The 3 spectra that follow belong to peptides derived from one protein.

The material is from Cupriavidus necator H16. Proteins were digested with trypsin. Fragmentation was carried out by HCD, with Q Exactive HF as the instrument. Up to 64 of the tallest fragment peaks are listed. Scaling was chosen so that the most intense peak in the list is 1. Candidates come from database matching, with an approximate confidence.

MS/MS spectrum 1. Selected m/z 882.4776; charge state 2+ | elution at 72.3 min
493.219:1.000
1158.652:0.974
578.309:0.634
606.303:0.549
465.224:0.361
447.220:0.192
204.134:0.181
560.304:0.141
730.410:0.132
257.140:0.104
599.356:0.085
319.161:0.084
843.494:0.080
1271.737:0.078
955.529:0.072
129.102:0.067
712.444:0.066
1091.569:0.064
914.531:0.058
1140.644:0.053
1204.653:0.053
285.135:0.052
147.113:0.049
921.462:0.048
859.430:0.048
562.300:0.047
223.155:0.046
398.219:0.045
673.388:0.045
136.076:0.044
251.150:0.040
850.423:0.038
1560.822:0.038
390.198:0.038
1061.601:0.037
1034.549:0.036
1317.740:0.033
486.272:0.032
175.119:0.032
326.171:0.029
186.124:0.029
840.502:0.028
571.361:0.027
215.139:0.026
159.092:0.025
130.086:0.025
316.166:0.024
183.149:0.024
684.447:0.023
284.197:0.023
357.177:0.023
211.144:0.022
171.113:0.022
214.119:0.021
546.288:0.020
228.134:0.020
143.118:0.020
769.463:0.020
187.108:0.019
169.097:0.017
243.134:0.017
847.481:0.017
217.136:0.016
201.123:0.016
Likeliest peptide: [-17.0265]-QPFHIPFALGLLGADGK
Conf.: near certain
Other candidates: -
Peaks accounted for: y1-H2O at 129.102; y1-NH3 at 130.086; internal LG-CO at 143.118; y1 at 147.113; internal LG at 171.113; internal IP-CO at 183.149; y2-H2O at 186.124; y2-NH3 at 187.108; y2 at 204.134; internal IP at 211.144; internal HI-CO at 223.155; internal HI at 251.150; internal FH-CO at 257.140; internal LGL at 284.197; internal FH at 285.135; internal PFA at 316.166; y3 at 319.161; internal LGAD at 357.177; y4 at 390.198; internal FHI at 398.219; y5 at 447.220; a4 at 465.224; internal PFALG at 486.272; b4 at 493.219; b10^2 at 546.288; y6 at 560.304; a5 at 578.309; internal PFALGL at 599.356; b5 at 606.303; y7 at 673.388; y8 at 730.410; y9 at 843.494; b7 at 850.423; y10 at 914.531; b8 at 921.462; b9 at 1034.549; y11 at 1061.601; b10 at 1091.569; y12-H2O at 1140.644; y12 at 1158.652; b11 at 1204.653; y13 at 1271.737; b12 at 1317.740; b15 at 1560.822

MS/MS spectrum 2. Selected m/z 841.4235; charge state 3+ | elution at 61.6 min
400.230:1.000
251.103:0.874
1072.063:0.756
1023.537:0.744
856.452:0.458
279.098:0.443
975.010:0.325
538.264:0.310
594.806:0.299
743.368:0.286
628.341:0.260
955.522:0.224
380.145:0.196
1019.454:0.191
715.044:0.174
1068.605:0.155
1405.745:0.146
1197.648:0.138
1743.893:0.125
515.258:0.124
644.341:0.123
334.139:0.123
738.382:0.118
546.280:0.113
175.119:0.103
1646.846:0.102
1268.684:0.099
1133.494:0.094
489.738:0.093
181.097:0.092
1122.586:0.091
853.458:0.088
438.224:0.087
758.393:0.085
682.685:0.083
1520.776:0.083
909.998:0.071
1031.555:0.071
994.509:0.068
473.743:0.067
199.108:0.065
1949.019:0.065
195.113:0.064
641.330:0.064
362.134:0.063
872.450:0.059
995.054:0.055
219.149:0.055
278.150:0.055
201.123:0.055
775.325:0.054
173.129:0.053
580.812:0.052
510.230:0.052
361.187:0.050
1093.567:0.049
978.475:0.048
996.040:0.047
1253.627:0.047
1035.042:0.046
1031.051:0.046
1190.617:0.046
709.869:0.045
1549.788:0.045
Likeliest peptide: DYTPPPFAIDHAELVLDLDPQR
Conf.: near certain
Other candidates: -
Peaks accounted for: y1 at 175.119; internal TP-H2O at 181.097; internal PP at 195.113; internal TP at 199.108; a2 at 251.103; b2 at 279.098; b3-H2O at 362.134; b3 at 380.145; y3 at 400.230; y4 at 515.258; y5 at 628.341; internal PPFAID at 641.330; y19^3 at 715.044; y6 at 743.368; y7 at 856.452; y8 at 955.522; y17^2 at 975.010; y18^2 at 1023.537; y9 at 1068.605; y19^2 at 1072.063; y20^2 at 1122.586; y10 at 1197.648; y11 at 1268.684; y12 at 1405.745; y13 at 1520.776; y17 at 1949.019

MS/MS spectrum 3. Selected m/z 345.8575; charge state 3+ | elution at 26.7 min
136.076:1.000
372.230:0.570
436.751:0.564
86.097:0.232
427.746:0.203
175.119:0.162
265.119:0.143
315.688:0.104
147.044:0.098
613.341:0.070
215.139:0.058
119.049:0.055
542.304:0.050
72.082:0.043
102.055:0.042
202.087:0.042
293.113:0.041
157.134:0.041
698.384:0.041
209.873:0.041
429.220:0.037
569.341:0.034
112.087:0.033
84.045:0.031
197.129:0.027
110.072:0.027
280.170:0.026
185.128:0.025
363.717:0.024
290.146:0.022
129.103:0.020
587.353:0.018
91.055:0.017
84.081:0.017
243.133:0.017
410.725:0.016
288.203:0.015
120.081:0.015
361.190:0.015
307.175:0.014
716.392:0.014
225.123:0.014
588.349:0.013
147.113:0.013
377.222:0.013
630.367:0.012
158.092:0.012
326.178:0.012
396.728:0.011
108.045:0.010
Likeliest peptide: YELALRDR
Conf.: near certain
Other candidates: -
Peaks accounted for: E-H2O immonium at 84.045; L/I immonium at 86.097; E immonium at 102.055; R-NH3 immonium at 112.087; Y immonium at 136.076; internal LA-CO at 157.134; y1-NH3 at 158.092; y1 at 175.119; internal LA at 185.128; internal EL-CO at 215.139; internal EL-H2O at 225.123; internal EL at 243.133; a2 at 265.119; y4^2 at 280.170; y2 at 290.146; b2 at 293.113; y5-NH3^2 at 307.175; y5^2 at 315.688; y6-NH3^2 at 363.717; y6^2 at 372.230; y7-H2O^2 at 427.746; y3-NH3 at 429.220; y7^2 at 436.751; y4-NH3 at 542.304; y5-NH3 at 613.341; y5 at 630.367

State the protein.
Aminopeptidase N (pepN, Q0KCX9).

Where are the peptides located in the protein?
DYTPPPFAIDHAELVLDLDPQR (14-35), QPFHIPFALGLLGADGK (491-507), YELALRDR (863-870).

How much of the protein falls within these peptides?
Of the 898 residues in the protein, the peptides cover 47, or 5%.